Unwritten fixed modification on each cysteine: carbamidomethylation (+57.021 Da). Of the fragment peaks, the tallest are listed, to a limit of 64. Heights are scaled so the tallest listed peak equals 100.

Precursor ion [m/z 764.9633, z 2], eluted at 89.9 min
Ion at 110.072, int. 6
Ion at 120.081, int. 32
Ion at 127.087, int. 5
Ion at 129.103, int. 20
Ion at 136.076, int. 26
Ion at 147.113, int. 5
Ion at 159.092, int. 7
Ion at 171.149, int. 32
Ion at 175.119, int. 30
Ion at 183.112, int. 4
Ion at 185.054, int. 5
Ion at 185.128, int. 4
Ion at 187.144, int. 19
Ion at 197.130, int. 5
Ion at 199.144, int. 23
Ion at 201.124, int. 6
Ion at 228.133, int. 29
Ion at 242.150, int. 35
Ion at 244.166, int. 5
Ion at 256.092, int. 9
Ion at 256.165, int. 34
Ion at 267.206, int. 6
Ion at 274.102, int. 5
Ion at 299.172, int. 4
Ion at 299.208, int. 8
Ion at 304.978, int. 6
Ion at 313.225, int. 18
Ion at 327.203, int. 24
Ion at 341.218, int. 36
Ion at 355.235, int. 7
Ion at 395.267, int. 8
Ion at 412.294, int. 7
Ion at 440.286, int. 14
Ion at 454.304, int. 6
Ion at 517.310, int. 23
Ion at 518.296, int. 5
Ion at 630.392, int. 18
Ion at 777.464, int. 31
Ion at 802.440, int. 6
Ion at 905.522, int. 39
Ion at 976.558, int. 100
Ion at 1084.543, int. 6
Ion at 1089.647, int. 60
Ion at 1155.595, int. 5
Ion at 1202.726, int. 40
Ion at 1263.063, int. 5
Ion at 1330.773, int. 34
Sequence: VVGALIAQFITQLR
Conf.: 99%
Mods: none | Monoisotopic mass: 1527.9137 Da | Error: -1.1 ppm | Share of listed intensity explained: 77% | Bond coverage: 10 of 13 | Measured neutral mass: 1527.912 Da | Residues whose order the peaks leave open: T11-L13
Assignments: 120.081 (Imm-F) | 171.149 (a2+) | 175.119 (y1+) | 185.128 (AL internal) | 199.144 (b2+) | 228.133 (VGA internal) | 242.150 (QL internal) | 256.165 (b3+) | 299.208 (a4+) | 327.203 (b4+) | 341.218 (VGAL internal) | 355.235 (GALI internal) | 412.294 (a5+) | 440.286 (b5+) | 517.310 (y4+) | 630.392 (y5+) | 777.464 (y6+) | 905.522 (y7+) | 976.558 (y8+) | 1089.647 (y9+) | 1202.726 (y10+) | 1330.773 (y12+)

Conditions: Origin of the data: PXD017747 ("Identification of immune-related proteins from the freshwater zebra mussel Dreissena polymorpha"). Sampled organism(s): Dreissena polymorpha. Digestion was done with trypsin. Measurements were performed with Q Exactive HF as the instrument.